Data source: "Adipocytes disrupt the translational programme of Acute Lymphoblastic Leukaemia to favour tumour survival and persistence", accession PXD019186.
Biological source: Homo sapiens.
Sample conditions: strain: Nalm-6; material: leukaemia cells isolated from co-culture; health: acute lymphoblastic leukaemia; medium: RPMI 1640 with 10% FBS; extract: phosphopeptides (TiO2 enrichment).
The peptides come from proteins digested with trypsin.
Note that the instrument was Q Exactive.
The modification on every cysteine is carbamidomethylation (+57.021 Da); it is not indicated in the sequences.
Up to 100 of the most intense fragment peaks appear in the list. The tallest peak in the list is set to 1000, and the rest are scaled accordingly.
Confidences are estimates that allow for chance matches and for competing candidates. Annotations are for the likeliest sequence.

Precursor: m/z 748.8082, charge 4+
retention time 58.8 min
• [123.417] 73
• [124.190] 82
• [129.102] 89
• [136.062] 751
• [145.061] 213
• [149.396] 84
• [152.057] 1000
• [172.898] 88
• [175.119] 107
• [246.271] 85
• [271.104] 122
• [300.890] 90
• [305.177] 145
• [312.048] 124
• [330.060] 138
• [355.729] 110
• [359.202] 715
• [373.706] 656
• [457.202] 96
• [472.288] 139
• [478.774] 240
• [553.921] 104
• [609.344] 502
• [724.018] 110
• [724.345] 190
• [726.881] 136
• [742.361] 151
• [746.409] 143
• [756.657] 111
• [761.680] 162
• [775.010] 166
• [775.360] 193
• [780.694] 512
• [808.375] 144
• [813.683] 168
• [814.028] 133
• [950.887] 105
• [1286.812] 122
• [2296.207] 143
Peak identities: y1 +R 175.119, y3 +PS 359.202, y4 +I 472.288, y5 +H 609.344, y5^2 305.177, y6 +H 746.409, y6^2 373.706, y8^2 +PI 478.774, y13^2 775.360, b2 +SG 145.061, b4-H3PO4 271.104, b6-H3PO4 457.202
Candidate peptides:
1. SGS(ph)GSVGNGSSRYS(ph)PSQNS(ph)PIHHIPSR: 15%
2. SGSGS(ph)VGNGSSRYS(ph)PSQNS(ph)PIHHIPSR: 10%
3. SGSGSVGNGSS(ph)RYS(ph)PSQNS(ph)PIHHIPSR: 5%
4. SGSGSVGNGS(ph)SRYS(ph)PSQNS(ph)PIHHIPSR: 5%
5. anything else: 65%
Too few site-determining ions to place the modification firmly.